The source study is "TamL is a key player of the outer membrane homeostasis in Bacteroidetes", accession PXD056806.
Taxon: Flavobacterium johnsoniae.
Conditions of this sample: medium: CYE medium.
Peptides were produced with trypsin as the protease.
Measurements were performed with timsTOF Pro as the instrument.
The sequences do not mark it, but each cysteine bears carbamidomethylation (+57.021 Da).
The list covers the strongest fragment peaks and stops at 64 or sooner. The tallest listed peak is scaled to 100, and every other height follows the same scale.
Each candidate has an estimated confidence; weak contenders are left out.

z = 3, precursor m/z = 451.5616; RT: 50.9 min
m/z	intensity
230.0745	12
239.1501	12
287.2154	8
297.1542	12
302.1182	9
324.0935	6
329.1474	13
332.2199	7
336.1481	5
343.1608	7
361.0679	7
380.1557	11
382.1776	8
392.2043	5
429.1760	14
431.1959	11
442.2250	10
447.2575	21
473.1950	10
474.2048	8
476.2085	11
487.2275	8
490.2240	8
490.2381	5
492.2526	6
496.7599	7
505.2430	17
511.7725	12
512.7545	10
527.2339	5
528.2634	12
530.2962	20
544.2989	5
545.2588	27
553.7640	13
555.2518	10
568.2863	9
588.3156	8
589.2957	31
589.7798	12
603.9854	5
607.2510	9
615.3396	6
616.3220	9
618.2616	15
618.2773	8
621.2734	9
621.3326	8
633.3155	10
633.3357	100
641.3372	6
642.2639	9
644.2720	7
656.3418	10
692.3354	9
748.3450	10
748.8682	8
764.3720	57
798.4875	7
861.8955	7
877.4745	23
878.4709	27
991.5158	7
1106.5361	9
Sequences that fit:
1) FVN(+0.98)NLMWDGKK | 0.70
2) FVNN(+0.98)LMWDGKK | 0.30
Protein's organism: Flavobacterium johnsoniae
Precursor neutral mass: 1351.663 Da
Ions assigned, taking the likeliest candidate:
y5 633.3357
y6 764.3720
b5 589.2957
y9-NH3(2+) 545.2588
y7 877.4745
y4 447.2575
internal VN(+0.98)N 329.1474
y9(2+) 553.7640
b4 476.2085
y9 1106.5361
internal WDGK 487.2275
internal N(+0.98)NLM 474.2048
internal N(+0.98)NL 343.1608
y8 991.5158